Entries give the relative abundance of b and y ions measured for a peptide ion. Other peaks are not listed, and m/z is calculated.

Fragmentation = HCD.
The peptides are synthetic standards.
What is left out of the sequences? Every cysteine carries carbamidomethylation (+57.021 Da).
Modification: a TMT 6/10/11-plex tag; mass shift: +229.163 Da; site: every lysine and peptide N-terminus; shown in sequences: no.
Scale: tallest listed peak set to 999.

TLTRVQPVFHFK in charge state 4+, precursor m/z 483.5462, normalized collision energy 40
262.1757 10 y2++
330.7052 130 y3++
331.2179 90 b1+
351.2290 170 b4++
376.2757 679 y1+
400.7632 90 b5++
404.2394 30 y4++
444.3019 80 b2+
464.7925 749 b6++
502.3000 20 y6++
513.3189 340 b7++
523.3442 999 y2+
545.3496 50 b3+
562.8531 559 b8++
636.3873 270 b9++
660.4031 170 y3+
701.4507 10 b4+
704.9167 30 b10++
800.5192 20 b5+
807.4715 60 y4+
928.5778 40 b6+
1003.5927 20 y6+
1124.6989 60 b8+
1271.7673 20 b9+

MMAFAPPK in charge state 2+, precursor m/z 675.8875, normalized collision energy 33
361.2107 280 b1+
376.2757 350 y1+
473.3285 140 y2+
492.2512 220 b2+
563.2883 320 b3+
570.3813 999 y3+
641.4184 290 y4+
710.3567 390 b4+
781.3938 539 b5+
788.4868 100 y5+
859.5239 90 y6+
878.4466 10 b6+
990.5644 80 y7+

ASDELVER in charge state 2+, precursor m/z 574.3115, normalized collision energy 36
175.1190 999 y1+
301.2073 160 b1+
304.1616 80 y2+
388.2393 60 b2+
403.2299 40 y3+
503.2663 689 b3+
516.3140 270 y4+
632.3089 759 b4+
645.3566 659 y5+
745.3929 829 b5+
760.3835 50 y6+
844.4614 400 b6+
847.4156 200 y7+
973.5040 310 b7+

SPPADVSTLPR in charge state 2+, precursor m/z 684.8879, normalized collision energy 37
175.1190 125 y1+
272.1717 250 y2+
317.2022 999 b1+
385.2558 62 y3+
414.2550 21 b2+
478.2640 146 y9++
486.3035 42 y4+
526.7904 500 y10++
573.3355 104 y5+
582.3448 62 b4+
672.4039 874 y6+
697.3718 541 b5+
787.4308 104 y7+
796.4402 62 b6+
858.4680 62 y8+
883.4723 62 b7+
955.5208 270 y9+
984.5200 104 b8+
1052.5735 603 y10+
1097.6040 42 b9+

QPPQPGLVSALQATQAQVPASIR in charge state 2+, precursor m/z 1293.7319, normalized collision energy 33
175.1190 40 y1+
358.2288 400 b1+
375.2350 10 y3+
446.2722 10 y4+
455.2816 60 b2+
543.3250 210 y5+
642.3933 40 y6+
680.3929 190 b4+
770.4519 20 y7+
841.4890 40 y8+
947.5512 30 b7+
954.0391 30 y19++
969.5476 20 y9+
1018.0684 20 y20++
1046.6196 30 b8+
1066.5947 20 y21++
1070.5953 40 y10+
1115.1211 999 y22++
1141.6324 40 y11+
1204.6887 10 b10+
1269.6909 30 y12+
1382.7750 20 y13+
1453.8121 10 y14+
1540.8442 50 y15+
1907.0709 40 y19+

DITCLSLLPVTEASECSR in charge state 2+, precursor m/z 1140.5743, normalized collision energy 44
175.1190 210 y1+
262.1510 80 y2+
345.1971 999 b1+
422.1816 150 y3+
458.2812 290 b2+
551.2242 40 y4+
559.3289 230 b3+
638.2562 50 y5+
709.2933 150 y6+
719.3596 320 b4+
832.4436 200 b5+
838.3359 30 y7+
919.4756 310 b6+
939.3836 40 y8+
1032.5597 70 b7+
1038.4520 20 y9+
1135.5048 200 y10+
1145.6438 30 b8+
1248.5889 60 y11+
1361.6730 20 y12+
1448.7050 60 y13+
1561.7891 20 y14+

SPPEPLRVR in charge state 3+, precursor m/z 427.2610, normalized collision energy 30
175.1190 120 y1+
274.1874 30 y2+
317.2022 220 b1+
320.7163 999 y5++
414.2550 100 b2+
430.2885 10 y3+
433.7640 40 y7++
482.2903 270 y8++
503.7978 110 b7++
543.3726 20 y4+
553.3320 30 b8++
640.3503 350 b4+
769.4679 10 y6+
850.4872 20 b6+
866.5207 30 y7+

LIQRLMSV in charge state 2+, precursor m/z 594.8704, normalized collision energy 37
118.0863 133 y1+
205.1183 666 y2+
336.1588 133 y3+
343.2543 733 b1+
370.7527 866 b4++
427.2947 266 b5++
456.3383 999 b2+
492.8149 533 b6++
536.3309 466 b7++
584.3969 266 b3+
605.3439 133 y5+
733.4025 200 y6+
846.4866 599 y7+